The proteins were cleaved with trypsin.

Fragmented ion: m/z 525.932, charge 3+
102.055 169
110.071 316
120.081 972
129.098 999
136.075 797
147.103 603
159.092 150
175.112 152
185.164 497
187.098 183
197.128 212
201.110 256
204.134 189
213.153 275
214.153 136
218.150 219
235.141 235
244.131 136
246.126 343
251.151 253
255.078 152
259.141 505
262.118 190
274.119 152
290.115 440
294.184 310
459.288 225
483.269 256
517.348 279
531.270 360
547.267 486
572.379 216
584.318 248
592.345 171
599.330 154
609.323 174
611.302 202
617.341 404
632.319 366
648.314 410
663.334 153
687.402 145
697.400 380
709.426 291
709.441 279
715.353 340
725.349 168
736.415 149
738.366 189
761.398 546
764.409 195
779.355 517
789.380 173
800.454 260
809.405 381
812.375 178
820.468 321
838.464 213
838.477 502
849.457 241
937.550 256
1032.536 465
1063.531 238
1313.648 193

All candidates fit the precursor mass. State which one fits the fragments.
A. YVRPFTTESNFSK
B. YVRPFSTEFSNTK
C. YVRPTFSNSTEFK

YVRPTFSNSTEFK, listed as C. Matches (b and y ions) = 4 for A, 3 for B and 8 for C.

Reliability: very strong
Fragment matches: 294.184 -> y2, 611.302 -> y5, 725.349 -> y6, 812.375 -> y7, 1313.648 -> y11, 617.341 -> b5, 764.409 -> b6, 715.353 -> b12++, 648.314 -> y11-H2O++, 599.330 -> b5-H2O, 235.141 -> a2, 736.415 -> a6, 102.055 -> imm E, 120.081 -> imm F, 136.075 -> imm Y